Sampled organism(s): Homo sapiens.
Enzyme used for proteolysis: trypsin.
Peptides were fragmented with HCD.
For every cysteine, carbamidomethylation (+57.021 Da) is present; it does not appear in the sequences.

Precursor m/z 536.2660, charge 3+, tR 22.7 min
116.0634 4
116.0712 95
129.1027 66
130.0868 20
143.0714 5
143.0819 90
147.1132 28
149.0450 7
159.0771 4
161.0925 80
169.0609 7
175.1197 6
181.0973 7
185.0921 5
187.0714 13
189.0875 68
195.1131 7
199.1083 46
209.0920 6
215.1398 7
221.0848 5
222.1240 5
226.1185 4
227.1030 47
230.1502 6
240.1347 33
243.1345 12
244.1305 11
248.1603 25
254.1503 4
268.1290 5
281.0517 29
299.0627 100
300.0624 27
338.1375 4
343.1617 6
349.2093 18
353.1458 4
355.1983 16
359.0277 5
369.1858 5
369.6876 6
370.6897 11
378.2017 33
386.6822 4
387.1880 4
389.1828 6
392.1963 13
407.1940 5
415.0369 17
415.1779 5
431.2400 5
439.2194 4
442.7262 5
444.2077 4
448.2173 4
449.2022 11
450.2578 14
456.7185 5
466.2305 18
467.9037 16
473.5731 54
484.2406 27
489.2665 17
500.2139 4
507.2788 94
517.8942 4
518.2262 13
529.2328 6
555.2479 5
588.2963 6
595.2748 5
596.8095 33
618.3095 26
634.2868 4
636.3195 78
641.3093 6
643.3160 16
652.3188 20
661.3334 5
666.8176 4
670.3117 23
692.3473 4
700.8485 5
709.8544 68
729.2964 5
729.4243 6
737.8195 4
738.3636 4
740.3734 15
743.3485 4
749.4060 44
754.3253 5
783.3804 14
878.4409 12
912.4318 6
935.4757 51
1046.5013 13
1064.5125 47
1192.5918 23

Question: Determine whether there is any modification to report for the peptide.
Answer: No, nothing to report.

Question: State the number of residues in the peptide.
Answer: Residue count: 15.

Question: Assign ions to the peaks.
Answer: {"y1": 147.1132, "y2": 248.1603, "y3": 349.2093, "y4": 450.2578, "y5": 507.2788, "y6": 636.3195, "y7": 749.4060, "y8": 878.4409, "y9": 935.4757, "y10": 1064.5125, "y11": 1192.5918, "y11(2+)": 596.8095, "y12(2+)": 661.3334, "y13(2+)": 709.8544, "y13(3+)": 473.5731, "b2": 189.0875, "b4": 415.1779, "y1-H2O": 129.1027, "y1-NH3": 130.0868, "y2-H2O": 230.1502, "y2-NH3(2+)": 116.0712, "y5-H2O": 489.2665, "y6-H2O": 618.3095, "y10-H2O": 1046.5013, "y11-NH3(2+)": 588.2963, "y12-H2O(2+)": 652.3188, "y13-H2O(2+)": 700.8485, "b3-H2O": 268.1290, "a2": 161.0925, "a4": 387.1880, "internal-GT": 159.0771, "internal-EG-H2O": 169.0609, "internal-TP-H2O": 181.0973, "internal-EG": 187.0714, "internal-TP": 199.1083, "internal-PE-H2O": 209.0920, "internal-EL-CO": 215.1398, "internal-PE": 227.1030, "internal-EL": 243.1345, "internal-PEK": 355.1983, "internal-EKEG": 444.2077, "internal-PEKE": 484.2406}

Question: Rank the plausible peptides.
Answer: STPEKEGELEGTTTK
Match confidence: 99%